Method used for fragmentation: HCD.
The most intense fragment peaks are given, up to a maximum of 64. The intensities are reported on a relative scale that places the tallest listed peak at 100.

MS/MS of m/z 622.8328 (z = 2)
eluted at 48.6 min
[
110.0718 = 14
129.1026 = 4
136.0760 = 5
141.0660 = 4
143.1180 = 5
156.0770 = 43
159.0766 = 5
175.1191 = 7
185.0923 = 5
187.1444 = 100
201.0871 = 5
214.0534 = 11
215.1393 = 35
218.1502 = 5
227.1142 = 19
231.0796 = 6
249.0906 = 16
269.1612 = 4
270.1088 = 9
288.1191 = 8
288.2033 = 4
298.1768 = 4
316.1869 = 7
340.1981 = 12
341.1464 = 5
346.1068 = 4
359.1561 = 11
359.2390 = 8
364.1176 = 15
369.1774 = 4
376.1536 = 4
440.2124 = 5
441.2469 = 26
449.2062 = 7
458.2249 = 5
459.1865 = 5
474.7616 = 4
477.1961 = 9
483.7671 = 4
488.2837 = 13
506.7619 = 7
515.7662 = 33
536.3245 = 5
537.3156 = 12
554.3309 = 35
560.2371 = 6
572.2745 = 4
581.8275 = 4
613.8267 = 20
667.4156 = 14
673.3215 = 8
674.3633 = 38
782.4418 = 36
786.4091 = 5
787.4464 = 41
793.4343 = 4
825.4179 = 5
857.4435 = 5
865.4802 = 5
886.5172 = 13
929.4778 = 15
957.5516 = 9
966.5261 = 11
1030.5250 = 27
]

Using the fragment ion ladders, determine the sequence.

With m/z 622.8328 and charge 2+, the precursor has a neutral mass of 1243.651 Da.

The y series goes from the C-terminus, and its starting value is water plus a proton (19.018):
y1 156.0770: +137.0592 = H
y2 227.1142: +71.0372 = A
y3 340.1981: +113.0839 = L/I
y4 441.2469: +101.0488 = T
y5 554.3309: +113.0840 = L/I
y6 667.4156: +113.0847 = L/I
y7 782.4418: +115.0262 = D
y8 929.4778: +147.0360 = M(+15.99)
y9 1030.5250: +101.0472 = T
From the last y ion to the whole peptide (MH+): 214.13 = possibly L/I + T (order not shown)

The b-ion series, read from the N-terminus, with a start of 1.007 (one proton):
b2 215.1393: +214.1320 = possibly L/I + T (order not shown)
b3 316.1869: +101.0476 = T

So far the sequence reads {214.1320}TM(+15.99)DLLTLAH, with masses in place of the unread parts. Read L as L or I.

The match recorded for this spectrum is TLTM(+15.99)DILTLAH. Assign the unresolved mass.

Gap 214.1320 -> TL (214.132)
Total: 1243.648 Da calculated, 1243.651 Da from the precursor.

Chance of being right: 0.99
Matched peaks: y1 (156.08); y2 (227.11); y3 (340.20); y4 (441.25); y5 (554.33); y6 (667.42); y7 (782.44); y8 (929.48); y9 (1030.53); y9^2+ (515.77); b2 (215.14); b3 (316.19); y5-H2O (536.32); y8-CH4SO (865.48); y9-CH4SO (966.53); y9-CH4SO^2+ (483.77); y9-H2O^2+ (506.76); b3-H2O (298.18); b5-H2O (560.24); b6-H2O (673.32); b7-H2O (786.41); a2 (187.14); prec-H2O^2+ (613.83); int(TM(+15.99)-H2O) (231.08); int(TM(+15.99)) (249.09); int(TM(+15.99)D-H2O) (346.11); int(TM(+15.99)D) (364.12); int(M(+15.99)DI) (376.15); H immonium (110.07)